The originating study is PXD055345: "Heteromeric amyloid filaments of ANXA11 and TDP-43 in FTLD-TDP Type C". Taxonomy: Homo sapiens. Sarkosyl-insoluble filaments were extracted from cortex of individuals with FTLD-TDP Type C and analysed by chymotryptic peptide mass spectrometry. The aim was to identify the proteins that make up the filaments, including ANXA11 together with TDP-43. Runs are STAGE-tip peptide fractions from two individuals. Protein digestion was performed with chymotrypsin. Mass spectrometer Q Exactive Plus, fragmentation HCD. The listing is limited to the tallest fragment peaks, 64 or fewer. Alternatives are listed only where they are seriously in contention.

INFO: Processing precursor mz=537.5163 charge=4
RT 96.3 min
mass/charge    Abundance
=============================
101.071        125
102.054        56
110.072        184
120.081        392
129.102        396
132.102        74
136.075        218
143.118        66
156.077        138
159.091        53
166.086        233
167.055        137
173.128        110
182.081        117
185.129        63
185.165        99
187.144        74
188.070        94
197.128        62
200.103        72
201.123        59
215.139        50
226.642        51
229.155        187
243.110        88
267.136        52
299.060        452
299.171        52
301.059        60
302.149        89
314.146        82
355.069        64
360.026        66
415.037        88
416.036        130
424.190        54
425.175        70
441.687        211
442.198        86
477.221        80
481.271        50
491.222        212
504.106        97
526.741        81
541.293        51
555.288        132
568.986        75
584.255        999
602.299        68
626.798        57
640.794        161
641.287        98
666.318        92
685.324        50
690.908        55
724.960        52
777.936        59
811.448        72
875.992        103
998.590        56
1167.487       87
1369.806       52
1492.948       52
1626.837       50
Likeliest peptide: RSNHEEEVADLLAQIQASH (prob. 99%)
Formula: C89H143N29O33 | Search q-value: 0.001 | From protein: Neurofilament medium polypeptide (NEFM, P07197) | Protein positions: 235-253 | Protein's organism: Homo sapiens | Neutral mass: 2146.036 Da | Specificity: one end was not made by the enzyme | Residues the ladder does not order: R1-E7, L12-Q14, I15-Q16
Assignments: 101.071 is imm Q, 102.054 is imm E, 110.072 is imm H, 156.077 is y1, 243.110 is y2, 314.146 is y3, 424.190 is y4-H2O, 425.175 is y4-NH3, 441.687 is b7(2+), 491.222 is b8(2+), 526.741 is b9(2+), 555.288 is y5, 584.255 is b10(2+), 640.794 is b11(2+), 666.318 is y6-NH3